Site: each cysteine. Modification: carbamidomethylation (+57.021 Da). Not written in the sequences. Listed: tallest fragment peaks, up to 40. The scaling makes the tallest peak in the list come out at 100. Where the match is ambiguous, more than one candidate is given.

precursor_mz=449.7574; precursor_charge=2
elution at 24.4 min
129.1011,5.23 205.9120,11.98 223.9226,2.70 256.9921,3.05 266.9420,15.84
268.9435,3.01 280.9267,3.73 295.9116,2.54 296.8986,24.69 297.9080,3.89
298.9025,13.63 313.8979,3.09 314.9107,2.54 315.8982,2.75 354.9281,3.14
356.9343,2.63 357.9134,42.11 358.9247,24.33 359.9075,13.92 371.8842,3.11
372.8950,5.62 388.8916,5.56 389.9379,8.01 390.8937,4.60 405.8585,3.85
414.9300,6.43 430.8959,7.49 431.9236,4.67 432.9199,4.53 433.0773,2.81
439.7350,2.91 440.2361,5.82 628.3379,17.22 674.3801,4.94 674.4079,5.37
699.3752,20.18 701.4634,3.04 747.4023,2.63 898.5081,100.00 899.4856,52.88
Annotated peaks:
mz,ion
628.3379,y6
699.3752,y7 +A
898.5081,parent
Possible sequences:
#1 AKAPEGGLR [90%]
Modifications: none | Formula: C38H67N13O12 | Monoisotopic mass: 897.5032 Da | Error: -3.3 ppm | Matched intensity: 30% | Bonds covered: 2 of 8 | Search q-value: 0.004 | Protein match: UDP-N-acetylglucosamine 1-carboxyvinyltransferase (murA, Q3KHZ4) | Protein positions: 147-155 | Taxon: Pseudomonas fluorescens

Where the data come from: Origin (species): Pseudomonas fluorescens. Enzyme used for proteolysis: trypsin. Instrument for these spectra: TripleTOF 6600.